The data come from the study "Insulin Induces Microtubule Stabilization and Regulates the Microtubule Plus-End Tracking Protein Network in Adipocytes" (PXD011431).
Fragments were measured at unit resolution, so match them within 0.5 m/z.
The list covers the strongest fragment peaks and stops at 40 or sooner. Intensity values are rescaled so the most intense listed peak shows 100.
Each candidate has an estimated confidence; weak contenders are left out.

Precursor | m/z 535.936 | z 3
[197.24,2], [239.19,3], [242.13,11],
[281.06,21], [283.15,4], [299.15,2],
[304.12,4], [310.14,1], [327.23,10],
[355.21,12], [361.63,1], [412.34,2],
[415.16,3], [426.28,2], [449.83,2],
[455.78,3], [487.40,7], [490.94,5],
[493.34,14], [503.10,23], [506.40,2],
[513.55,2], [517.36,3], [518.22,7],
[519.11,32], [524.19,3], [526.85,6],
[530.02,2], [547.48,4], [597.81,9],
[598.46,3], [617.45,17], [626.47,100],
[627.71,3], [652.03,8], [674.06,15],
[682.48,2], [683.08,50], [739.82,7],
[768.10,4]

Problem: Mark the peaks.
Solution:
ion	m/z
y2 +ER	304.12
y7^2	490.94
y8^2 +L	547.48
y9^2 +T	597.81
y11^2 +LG	683.08
y12^3 +L	493.34
y13^2 +G	768.10
b3 +AGL	242.13
b4 +L	355.21
b5 +G	412.34
b12^2	652.03
y10-H2O^2	617.45
y11-H2O^2	674.06
a4	327.23
y10^2 or b7	626.47
prec-H2O^3	530.02

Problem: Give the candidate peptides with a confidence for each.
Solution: AGLLGTLEEM[Oxidation]RDER - secure, 99%

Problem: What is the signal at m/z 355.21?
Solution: That's b4 at m/z 355.21, in other words the first 4 residues (AGLL), charge 1+.

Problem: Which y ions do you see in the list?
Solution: y2, y7, y8, y9, y11, y12 and y13.

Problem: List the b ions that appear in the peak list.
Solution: b3, b4, b5 and b12.